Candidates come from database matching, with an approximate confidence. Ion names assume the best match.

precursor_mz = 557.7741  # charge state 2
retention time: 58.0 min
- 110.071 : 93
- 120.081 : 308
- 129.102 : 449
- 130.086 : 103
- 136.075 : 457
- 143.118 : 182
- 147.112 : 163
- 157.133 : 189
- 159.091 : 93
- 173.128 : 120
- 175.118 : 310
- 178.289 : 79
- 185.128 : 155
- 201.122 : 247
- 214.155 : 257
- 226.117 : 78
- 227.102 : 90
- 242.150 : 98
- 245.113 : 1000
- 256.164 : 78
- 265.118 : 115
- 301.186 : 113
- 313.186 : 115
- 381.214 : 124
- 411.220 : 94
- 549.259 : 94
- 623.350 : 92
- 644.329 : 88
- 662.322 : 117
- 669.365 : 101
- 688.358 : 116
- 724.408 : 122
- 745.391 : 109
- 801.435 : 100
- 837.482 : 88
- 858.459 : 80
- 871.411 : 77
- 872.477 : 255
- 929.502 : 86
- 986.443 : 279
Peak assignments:
- 147.112: y1 +K
- 381.214: y3 +SF
- 871.411: y7
- 986.443: y8 +D
- 129.102: y1-H2O
- 130.086: y1-NH3
- 226.117: b2-H2O
- 227.102: b2-NH3
- 549.259: parent-NH3^2
- 120.081: F immonium
Ranking:
1. KDDFEVSFK (0.99)
Modified residues: none | Chemical formula: C51H75N11O17 | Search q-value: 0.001 | Neutral mass: 1113.534 Da

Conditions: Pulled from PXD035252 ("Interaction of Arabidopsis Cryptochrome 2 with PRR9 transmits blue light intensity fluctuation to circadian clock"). Sampled organism(s): Arabidopsis thaliana. Two-week-old PRR9:PRR9-GFP seedlings, 5 h blue light; GFP-Trap immunoprecipitation, on-bead trypsin digestion; 20 cm EASY-Spray C18 nanoLC, 75 min gradient; Orbitrap Fusion Lumos DDA with HCD; Proteome Discoverer 2.4 with phosphorylation as variable modification. Recorded for this sample: genotype: PRR9:PRR9-GFP transgenic; material: seedlings; treatment: blue light 40 µmol m-2 s-1; time: 5 h blue light from ZT0 (ZT5); medium: MS medium with 3% sucrose; extract: GFP-Trap immunoprecipitation of PRR9-GFP, on-bead trypsin digest. Enzyme used for proteolysis: trypsin. Measured on Orbitrap Fusion Lumos (HCD).